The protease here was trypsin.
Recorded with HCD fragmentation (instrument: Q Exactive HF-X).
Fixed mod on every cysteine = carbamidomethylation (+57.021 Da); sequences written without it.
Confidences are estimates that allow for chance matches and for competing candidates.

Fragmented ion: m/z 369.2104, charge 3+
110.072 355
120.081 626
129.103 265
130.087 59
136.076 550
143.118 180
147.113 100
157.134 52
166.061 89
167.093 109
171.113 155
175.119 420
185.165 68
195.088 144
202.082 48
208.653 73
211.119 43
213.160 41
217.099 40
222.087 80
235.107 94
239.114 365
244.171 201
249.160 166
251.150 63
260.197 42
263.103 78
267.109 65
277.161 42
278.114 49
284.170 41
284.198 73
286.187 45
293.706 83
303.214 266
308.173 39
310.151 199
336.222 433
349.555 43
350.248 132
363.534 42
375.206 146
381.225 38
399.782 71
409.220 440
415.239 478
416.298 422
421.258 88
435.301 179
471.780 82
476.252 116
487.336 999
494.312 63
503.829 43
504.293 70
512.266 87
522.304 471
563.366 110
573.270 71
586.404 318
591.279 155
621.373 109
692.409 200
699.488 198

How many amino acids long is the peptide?
Residue count: 8.

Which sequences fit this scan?
1) YIHEFLKR | 0.99

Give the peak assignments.
175.119: y1
303.214: y2
416.298: y3
208.653: y3^2+
563.366: y4
692.409: y5
415.239: y6^2+
277.161: y6^3+
471.780: y7^2+
286.187: y2-NH3
249.160: a2
363.534: precursor-NH3^3+
110.072: imm H
120.081: imm F
136.076: imm Y
Apparently also in the isolation window: THAVLVALKR, 3+, precursor 369.90. Ions: b2 239.114, b3 310.151, b4 409.220, y4 487.336, b5 522.304, y5 586.404, b6 621.373, y6 699.488